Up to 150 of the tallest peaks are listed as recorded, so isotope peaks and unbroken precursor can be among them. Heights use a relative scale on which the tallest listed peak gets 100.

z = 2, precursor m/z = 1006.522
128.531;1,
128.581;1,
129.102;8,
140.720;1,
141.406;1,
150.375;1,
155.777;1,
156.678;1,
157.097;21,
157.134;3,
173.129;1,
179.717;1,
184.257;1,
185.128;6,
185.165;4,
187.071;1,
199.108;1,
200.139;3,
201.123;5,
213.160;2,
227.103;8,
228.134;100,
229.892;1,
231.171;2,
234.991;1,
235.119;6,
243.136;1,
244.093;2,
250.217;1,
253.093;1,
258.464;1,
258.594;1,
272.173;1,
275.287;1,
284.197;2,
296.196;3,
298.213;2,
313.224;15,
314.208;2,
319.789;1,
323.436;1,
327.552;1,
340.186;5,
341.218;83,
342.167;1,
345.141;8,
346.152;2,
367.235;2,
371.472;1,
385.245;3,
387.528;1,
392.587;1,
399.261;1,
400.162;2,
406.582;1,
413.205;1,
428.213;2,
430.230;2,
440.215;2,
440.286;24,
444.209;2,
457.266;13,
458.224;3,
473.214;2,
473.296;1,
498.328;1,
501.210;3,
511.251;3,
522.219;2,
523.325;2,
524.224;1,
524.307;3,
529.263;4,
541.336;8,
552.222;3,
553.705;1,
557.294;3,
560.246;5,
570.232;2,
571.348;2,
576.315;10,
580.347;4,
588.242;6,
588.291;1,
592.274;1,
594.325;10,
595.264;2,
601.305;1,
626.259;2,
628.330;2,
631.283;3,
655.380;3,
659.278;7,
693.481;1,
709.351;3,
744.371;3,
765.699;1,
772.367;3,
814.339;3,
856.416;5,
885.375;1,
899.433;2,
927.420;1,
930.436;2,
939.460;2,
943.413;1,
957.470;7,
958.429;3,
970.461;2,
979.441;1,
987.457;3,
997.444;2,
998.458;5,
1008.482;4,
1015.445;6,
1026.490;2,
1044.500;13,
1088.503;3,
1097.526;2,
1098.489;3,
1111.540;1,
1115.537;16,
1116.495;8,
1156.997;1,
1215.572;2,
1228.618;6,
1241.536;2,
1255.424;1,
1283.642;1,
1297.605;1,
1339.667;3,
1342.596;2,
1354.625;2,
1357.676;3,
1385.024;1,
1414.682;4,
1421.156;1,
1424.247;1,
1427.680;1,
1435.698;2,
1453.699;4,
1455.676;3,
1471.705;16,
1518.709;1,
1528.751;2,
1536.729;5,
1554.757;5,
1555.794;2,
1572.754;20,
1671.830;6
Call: [+43.0058]-LALVTGGEIASTFDHPELV (prob. 0.99)
Molecular formula: C90H142N22O30
Calculated mass: 2011.0262 Da
Share of listed intensity explained: 70%
Bonds covered: 16 of 18
Source protein: T-complex protein 1 subunit beta (CCT2, P78371)
Organism: Homo sapiens
Observed mass: 2011.029 Da
Peak labels: 231.171 [y2], 457.266 [y4], 594.325 [y5], 709.351 [y6], 856.416 [y7], 957.470 [y8], 1044.500 [y9], 1115.537 [y10], 1228.618 [y11], 1357.676 [y12], 1414.682 [y13], 1471.705 [y14], 1572.754 [y15], 1671.830 [y16], 157.097 [b1], 228.134 [b2], 341.218 [b3], 440.286 [b4], 541.336 [b5], 655.380 [b7], 213.160 [y2-H2O], 576.315 [y5-H2O], 939.460 [y8-H2O], 1026.490 [y9-H2O], 1097.526 [y10-H2O], 1453.699 [y14-H2O], 1554.757 [y15-H2O], 523.325 [b5-H2O], 580.347 [b6-H2O], 129.102 [a1], 200.139 [a2], 313.224 [a3], 157.134 [int(AL-CO)], 173.129 [int(VT-CO)], 185.128 [int(AL)], 187.071 [int(GE)], 199.108 [int(PE-CO)], 201.123 [int(VT)], 227.103 [int(PE)], 235.119 [int(HP)], 243.136 [int(EI)], 244.093 [int(GGE)], 253.093 [int(DH)], 284.197 [int(ALV)], 296.196 [int(LVT-H2O)], 314.208 [int(LVT)], 340.186 [int(PEL)], 345.141 [int(TGGE)], 385.245 [int(ALVT)], 400.162 [int(FDH)], 501.210 [int(TFDH)]

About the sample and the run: The sample analysed here came from Homo sapiens. Sample conditions: clinical group: histologically normal; time: adult; material: monocytes; extract: basic reversed-phase peptide fractionation; method: basic reversed-phase fractionation, LTQ Orbitrap Elite; fraction: 23. Note that fragmentation was by HCD.